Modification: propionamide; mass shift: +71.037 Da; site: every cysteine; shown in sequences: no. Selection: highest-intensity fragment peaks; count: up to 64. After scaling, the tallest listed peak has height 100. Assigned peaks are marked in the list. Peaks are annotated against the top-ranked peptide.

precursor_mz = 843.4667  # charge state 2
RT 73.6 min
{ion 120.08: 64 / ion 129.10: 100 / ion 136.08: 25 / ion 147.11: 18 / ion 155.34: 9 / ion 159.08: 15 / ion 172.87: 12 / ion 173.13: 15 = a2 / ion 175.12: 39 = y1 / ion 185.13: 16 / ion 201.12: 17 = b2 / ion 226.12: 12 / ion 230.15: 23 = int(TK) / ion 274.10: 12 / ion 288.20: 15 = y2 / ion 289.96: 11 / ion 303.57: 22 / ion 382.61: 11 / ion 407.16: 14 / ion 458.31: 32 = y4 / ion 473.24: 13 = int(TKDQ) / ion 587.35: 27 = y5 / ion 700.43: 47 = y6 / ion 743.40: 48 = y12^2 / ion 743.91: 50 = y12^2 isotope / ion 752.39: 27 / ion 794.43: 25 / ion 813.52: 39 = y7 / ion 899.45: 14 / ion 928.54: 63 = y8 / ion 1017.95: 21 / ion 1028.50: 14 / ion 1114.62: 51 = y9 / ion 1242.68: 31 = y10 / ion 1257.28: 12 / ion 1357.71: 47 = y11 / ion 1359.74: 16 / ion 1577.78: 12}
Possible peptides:
#1 VTKDQWDIIEGLIR [confident]
Mods: none
Monoisotopic mass: 1684.9148 Da
Mass error: +2.4 ppm
Matched intensity: 53%
Cleavages seen: 11 of 13
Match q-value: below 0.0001
Measured neutral mass: 1684.919 Da

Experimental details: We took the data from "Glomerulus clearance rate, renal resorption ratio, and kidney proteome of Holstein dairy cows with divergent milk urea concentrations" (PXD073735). Sample organism: Bos taurus. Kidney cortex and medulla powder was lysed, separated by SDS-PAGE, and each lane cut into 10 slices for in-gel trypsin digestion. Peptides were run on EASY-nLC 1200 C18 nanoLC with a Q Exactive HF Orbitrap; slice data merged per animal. Recorded for this sample: strain: German Holstein; material: kidney cortex and medulla; medium: total mixed ration, 15% crude protein. Digestion: trypsin. Data were collected on Q Exactive HF.